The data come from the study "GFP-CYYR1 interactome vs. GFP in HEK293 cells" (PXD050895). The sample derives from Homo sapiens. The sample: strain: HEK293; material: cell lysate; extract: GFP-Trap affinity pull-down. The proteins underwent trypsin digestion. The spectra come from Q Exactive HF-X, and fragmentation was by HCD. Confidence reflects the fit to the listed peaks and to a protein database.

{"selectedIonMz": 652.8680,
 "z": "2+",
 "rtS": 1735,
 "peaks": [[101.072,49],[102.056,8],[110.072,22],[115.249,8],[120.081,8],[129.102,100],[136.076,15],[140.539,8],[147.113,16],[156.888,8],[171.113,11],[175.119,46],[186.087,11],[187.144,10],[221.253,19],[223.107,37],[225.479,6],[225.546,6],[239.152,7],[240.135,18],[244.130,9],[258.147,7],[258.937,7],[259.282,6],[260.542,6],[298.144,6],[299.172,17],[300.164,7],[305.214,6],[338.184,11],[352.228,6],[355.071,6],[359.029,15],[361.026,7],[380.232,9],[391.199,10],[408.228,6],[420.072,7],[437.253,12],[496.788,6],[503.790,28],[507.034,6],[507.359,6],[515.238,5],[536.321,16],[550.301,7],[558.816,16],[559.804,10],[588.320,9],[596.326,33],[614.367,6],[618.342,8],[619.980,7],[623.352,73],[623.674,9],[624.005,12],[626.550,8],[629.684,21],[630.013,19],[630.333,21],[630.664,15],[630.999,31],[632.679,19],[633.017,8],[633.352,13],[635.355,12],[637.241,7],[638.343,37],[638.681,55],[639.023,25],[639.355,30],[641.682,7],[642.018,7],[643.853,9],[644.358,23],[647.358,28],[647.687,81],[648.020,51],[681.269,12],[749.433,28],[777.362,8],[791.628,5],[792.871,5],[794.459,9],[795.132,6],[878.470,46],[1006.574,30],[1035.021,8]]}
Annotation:
y1 175.119
y2 338.184
y3 437.253
y4 536.321
y6 749.433
y7 878.470
y8 1006.574
y8++ 503.790
y10++ 596.326
b2 171.113
b3 299.172
y9-H2O++ 558.816
parent-NH3++ 644.358
imm. Q 101.072
imm. E 102.056
imm. Y 136.076
Call: IGQKENVVVYR - 99%
Elemental formula: C58H97N17O17
Calculated monoisotopic mass: 1303.7248 Da
Precursor error: -2.6 ppm
Matched intensity: 26%
Bond coverage: 9 of 10
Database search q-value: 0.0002
Protein: DNA excision repair protein ERCC-6-like (ERCC6L, Q2NKX8)
Position in protein: 573-583
Observed mass: 1303.721 Da